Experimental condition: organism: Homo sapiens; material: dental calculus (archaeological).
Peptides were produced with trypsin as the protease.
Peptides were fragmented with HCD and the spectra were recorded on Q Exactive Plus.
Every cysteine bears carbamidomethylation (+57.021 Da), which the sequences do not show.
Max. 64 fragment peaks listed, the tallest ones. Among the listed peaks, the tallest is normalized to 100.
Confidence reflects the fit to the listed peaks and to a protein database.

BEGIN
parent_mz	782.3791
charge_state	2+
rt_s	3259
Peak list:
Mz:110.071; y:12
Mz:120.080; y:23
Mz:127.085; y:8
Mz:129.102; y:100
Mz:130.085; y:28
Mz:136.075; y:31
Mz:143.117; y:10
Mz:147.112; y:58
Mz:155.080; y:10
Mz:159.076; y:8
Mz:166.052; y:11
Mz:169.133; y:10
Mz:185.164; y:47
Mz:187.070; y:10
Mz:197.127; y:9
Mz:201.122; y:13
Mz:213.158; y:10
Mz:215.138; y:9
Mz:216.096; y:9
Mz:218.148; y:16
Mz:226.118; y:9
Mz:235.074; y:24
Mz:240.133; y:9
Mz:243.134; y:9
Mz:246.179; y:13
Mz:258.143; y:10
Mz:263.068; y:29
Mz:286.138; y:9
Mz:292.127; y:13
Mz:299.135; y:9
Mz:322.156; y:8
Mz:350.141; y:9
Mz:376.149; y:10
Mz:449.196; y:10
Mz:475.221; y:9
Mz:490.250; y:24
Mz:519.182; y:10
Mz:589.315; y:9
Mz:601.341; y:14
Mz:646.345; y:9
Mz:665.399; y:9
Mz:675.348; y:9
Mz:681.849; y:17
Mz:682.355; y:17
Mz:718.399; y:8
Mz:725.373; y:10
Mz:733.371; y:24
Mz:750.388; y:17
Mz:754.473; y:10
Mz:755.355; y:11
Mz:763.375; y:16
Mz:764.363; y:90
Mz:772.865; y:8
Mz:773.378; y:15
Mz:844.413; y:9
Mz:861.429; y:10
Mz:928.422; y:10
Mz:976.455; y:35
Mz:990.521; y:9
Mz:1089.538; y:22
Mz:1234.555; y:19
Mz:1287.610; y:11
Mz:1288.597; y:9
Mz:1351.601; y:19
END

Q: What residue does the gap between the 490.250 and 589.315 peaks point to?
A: It works out to 99.065, which fits valine (V) (residue mass 99.068).

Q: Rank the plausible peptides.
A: LVDM[Oxidation]IDQSGVDEVK
How sure: confident
Other possibilities: -

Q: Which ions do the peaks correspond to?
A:
147.112 → y(1) +K
246.179 → y(2) +V
490.250 → y(4) +DE
589.315 → y(5) +V
646.345 → y(6) +G
733.371 → y(7) +S
861.429 → y(8) +Q
976.455 → y(9) +D
1089.538 → y(10) +I
1351.601 → y(12) +DM[Oxidation]
213.158 → b(2) +LV
475.221 → b(4) +DM[Oxidation]
129.102 → y(1)-18
130.085 → y(1)-17
1287.610 → y(12)-64
185.164 → a(2)
773.378 → prec-18^2+

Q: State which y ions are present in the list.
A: y1, y2, y4, y5, y6, y7, y8, y9, y10 and y12.